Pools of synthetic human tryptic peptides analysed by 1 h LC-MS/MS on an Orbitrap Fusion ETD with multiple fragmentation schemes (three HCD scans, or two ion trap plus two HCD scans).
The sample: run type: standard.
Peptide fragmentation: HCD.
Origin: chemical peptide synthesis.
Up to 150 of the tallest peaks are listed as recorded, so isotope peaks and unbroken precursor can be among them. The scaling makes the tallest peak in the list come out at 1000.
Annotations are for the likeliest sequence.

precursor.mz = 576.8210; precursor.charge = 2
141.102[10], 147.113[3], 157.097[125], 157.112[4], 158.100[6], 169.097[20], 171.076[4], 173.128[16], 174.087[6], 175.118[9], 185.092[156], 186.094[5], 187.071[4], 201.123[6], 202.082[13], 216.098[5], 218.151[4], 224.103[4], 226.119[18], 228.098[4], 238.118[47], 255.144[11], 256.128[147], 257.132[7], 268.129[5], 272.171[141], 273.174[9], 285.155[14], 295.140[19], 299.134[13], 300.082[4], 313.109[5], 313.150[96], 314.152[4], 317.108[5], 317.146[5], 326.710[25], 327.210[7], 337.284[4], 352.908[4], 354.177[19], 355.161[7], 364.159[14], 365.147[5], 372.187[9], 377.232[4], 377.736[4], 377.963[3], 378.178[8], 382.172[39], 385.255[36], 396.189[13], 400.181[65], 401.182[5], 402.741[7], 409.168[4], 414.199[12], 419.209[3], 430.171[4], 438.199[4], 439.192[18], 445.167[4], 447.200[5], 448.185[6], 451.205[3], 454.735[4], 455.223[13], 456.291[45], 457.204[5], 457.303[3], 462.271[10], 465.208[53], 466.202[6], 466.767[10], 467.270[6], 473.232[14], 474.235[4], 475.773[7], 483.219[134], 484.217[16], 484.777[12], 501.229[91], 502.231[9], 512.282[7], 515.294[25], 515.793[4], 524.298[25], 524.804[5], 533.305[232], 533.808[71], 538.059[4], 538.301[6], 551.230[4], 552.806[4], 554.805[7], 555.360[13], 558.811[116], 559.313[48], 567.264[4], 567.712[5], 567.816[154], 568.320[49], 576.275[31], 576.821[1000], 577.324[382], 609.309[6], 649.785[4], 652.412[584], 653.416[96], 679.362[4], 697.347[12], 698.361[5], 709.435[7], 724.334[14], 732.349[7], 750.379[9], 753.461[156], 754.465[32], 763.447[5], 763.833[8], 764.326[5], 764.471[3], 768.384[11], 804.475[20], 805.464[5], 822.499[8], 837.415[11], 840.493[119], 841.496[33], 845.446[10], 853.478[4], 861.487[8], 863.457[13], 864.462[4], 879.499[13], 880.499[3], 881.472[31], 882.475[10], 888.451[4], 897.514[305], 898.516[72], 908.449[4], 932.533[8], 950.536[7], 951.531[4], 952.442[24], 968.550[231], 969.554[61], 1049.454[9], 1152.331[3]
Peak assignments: 175.118 is y1 +R; 272.171 is y2 +P; 385.255 is y3 +I; 456.291 is y4 +A; 555.360 is y5 +V; 652.412 is y6 +P; 326.710 is y6++; 753.461 is y7 +T; 377.232 is y7++; 840.493 is y8 +S; 897.514 is y9 +G; 968.550 is y10 +A; 484.777 is y10++; 533.305 is y11++ +P; 185.092 is b2 +SP; 256.128 is b3 +A; 313.150 is b4 +G; 400.181 is b5 +S; 501.229 is b6 +T; 697.347 is b8 +PV; 768.384 is b9 +A; 881.472 is b10 +I; 255.144 is y2-NH3; 879.499 is y9-H2O; 950.536 is y10-H2O; 475.773 is y10-H2O++; 524.298 is y11-H2O++; 238.118 is b3-H2O; 295.140 is b4-H2O; 382.172 is b5-H2O; 483.219 is b6-H2O; 750.379 is b9-H2O; 863.457 is b10-H2O; 157.097 is a2; 285.155 is a4; 372.187 is a5; 473.232 is a6; 853.478 is a10; 567.816 is prec-H2O++; 576.821 is prec++; 141.102 is int(PA-CO); 169.097 is int(PA); 216.098 is int(AGS); 226.119 is int(PAG); 317.146 is int(AGST); 414.199 is int(PAGST); 158.100 is a2 isotope; 186.094 is b2 isotope; 257.132 is b3 isotope; 273.174 is y2 isotope; 314.152 is b4 isotope; 327.210 is y6++ isotope; 401.182 is b5 isotope; 474.235 is a6 isotope; 502.231 is b6 isotope; 524.804 is y11-H2O++ isotope; 533.808 is y11++ isotope; 568.320 is prec-H2O++ isotope; 577.324 is prec++ isotope; 653.416 is y6 isotope; 754.465 is y7 isotope; 841.496 is y8 isotope; 864.462 is b10-H2O isotope; 880.499 is y9-H2O isotope; 882.475 is b10 isotope; 898.516 is y9 isotope; 951.531 is y10-H2O isotope; 969.554 is y10 isotope
Sequence: SPAGSTPVAIPR (0.99)
Modifications: none; Formula: C50H85N15O16; Calculated mass: 1151.6299 Da; Precursor error: -2.1 ppm; Intensity explained: 86%; Bond coverage: 11 of 11; Residues the ladder does not order: none